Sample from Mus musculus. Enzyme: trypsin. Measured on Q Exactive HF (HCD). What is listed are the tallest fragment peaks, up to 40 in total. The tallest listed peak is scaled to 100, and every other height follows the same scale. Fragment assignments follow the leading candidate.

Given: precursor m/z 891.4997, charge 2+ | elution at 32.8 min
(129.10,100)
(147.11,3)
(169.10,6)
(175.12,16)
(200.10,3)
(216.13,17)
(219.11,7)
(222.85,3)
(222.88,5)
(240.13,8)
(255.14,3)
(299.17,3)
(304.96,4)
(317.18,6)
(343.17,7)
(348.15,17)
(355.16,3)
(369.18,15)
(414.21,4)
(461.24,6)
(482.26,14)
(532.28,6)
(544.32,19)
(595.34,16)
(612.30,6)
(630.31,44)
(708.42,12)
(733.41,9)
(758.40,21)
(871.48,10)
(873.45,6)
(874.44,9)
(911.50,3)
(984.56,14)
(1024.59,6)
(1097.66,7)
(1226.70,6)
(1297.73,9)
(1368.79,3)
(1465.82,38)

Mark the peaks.
129.10 y1-H2O
147.11 y1
240.13 int. PAA
299.17 b3-H2O
317.18 b3
355.16 int. PQE
369.18 int. PAAE
482.26 int. PAAEI
595.34 int. PAAEIL
612.30 y5-H2O
630.31 y5
733.41 y13²⁺
758.40 y6
871.48 y7
911.50 b9
984.56 y8
1024.59 b10
1097.66 y9
1226.70 y10
1297.73 y11
1465.82 y13

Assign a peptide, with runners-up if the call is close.
TSKPAAEILIKPQEEK
Probability: 99%

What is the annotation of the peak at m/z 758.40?
Identity of m/z 758.40: y6 - the last 6 residues (KPQEEK), charge 1+.